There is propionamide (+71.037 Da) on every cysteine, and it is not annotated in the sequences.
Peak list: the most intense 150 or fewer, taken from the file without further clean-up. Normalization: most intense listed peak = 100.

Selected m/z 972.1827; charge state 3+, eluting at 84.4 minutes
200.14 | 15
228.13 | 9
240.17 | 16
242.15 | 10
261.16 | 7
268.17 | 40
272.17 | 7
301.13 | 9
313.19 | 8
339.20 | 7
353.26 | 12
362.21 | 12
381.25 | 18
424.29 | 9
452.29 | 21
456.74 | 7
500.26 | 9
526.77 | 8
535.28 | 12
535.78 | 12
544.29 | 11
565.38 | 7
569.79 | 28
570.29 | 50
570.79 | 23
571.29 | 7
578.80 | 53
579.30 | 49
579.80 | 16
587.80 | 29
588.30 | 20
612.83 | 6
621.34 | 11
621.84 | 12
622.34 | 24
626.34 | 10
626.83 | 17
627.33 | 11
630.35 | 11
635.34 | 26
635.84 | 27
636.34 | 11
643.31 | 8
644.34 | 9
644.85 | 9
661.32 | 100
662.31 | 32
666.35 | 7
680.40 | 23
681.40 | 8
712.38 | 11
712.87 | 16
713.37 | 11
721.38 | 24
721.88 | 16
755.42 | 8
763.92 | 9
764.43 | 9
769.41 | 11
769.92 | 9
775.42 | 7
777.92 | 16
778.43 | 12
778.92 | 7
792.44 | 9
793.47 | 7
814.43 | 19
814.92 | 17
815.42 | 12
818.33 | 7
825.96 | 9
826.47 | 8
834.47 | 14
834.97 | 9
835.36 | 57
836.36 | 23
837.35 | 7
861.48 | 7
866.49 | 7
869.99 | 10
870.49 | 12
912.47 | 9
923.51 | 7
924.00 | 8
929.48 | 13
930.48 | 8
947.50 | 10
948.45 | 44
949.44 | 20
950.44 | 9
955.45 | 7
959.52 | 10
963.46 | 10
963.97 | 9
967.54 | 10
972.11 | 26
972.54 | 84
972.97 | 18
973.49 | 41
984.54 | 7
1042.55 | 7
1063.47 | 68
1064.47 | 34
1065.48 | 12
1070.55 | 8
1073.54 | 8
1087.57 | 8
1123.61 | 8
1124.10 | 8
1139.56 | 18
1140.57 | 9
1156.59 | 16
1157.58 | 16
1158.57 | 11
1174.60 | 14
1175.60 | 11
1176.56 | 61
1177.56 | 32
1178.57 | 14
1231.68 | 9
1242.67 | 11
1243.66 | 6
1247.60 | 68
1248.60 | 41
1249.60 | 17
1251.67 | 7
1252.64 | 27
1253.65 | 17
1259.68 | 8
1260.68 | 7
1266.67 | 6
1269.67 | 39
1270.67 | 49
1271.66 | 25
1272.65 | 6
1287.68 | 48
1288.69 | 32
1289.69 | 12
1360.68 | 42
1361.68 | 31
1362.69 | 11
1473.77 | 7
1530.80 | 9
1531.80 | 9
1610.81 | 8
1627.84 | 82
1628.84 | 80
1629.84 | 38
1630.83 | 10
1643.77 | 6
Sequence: QVASHVGLHSASIPGILALDLCPSDTNK
Match confidence: confident, 99%
PTMs: only the fixed ones
Theoretical neutral mass: 2913.5018 Da
Error: +8.4 ppm
Backbone bonds with an ion: 16 of 27
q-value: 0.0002
Protein: Pre-mRNA-processing factor 19 (PRPF19, Q9UMS4)
Taxon: Homo sapiens
Measured neutral mass: 2913.526 Da
Residues the ladder does not order: Q1-V2, A3-L8, H9-A11, P23-D25, N27-K28
Peak identities: a2 200.14, b2 228.13, y2 261.16, internal IPG 268.17, y3 362.21, internal IPGI 381.25, internal PGILA 452.29, b9-NH3^2 456.74, b10-NH3^2 500.26, b11-H2O^2 535.28, b11-H2O^2 iso1 535.78, b11^2 544.29, b12-H2O^2 578.80, b12-H2O^2 iso1 579.30, b12-H2O^2 iso2 579.80, b12^2 587.80, b12^2 iso1 588.30, b13-H2O^2 635.34, b13-NH3^2 635.84, b13-NH3^2 iso1 636.34, y6-H2O 643.31, b13^2 644.34, y6 661.32, y6 iso1 662.31, b15-H2O^2 712.38, b15-NH3^2 712.87, b15-NH3^2 iso1 713.37, b15^2 721.38, b15^2 iso1 721.88, b16-NH3^2 769.41, b16-NH3^2 iso1 769.92, b8-NH3 775.42, b16^2 777.92, b16^2 iso1 778.43, b16^2 iso2 778.92, b8 792.44, y15^2 814.43, y15^2 iso1 814.92, y15^2 iso2 815.42, y7-NH3 818.33, b17-NH3^2 825.96, b17-NH3^2 iso1 826.47, b17^2 834.47, b17^2 iso1 834.97, y7 835.36, y7 iso1 836.36, b18-NH3^2 861.48, b18^2 869.99, b18^2 iso1 870.49, b9-NH3 912.47, y8 948.45, y8 iso1 949.44, y8 iso2 950.44, y9 1063.47, y9 iso1 1064.47, y9 iso2 1065.48, b11-NH3 1070.55, b11 1087.57, b12-H2O 1156.59, b12-NH3 1157.58, b12 1174.60, b12 iso1 1175.60, y10 1176.56, y10 iso1 1177.56, y10 iso2 1178.57, y11 1247.60, y11 iso1 1248.60, y11 iso2 1249.60, a13 1259.68, a13 iso1 1260.68, b13-H2O 1269.67, b13-NH3 1270.67, b13-NH3 iso1 1271.66, b13 1287.68, b13 iso1 1288.69, b13 iso2 1289.69, y12 1360.68, y12 iso1 1361.68, y12 iso2 1362.69, y13 1473.77, y14 1530.80, y14 iso1 1531.80, y15-NH3 1610.81, y15 1627.84, y15 iso1 1628.84, y15 iso2 1629.84, y15 iso3 1630.83

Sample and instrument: Derived from Homo sapiens. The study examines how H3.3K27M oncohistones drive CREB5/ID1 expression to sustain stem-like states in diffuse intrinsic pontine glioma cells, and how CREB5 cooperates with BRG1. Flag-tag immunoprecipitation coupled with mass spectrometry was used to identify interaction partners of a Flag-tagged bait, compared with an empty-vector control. Sample details: material: anti-Flag immunoprecipitate from whole-cell lysate; extract: Flag affinity pull-down, SDS-PAGE gel bands. The proteins underwent trypsin digestion. MS/MS on Q Exactive HF, fragmentation by HCD.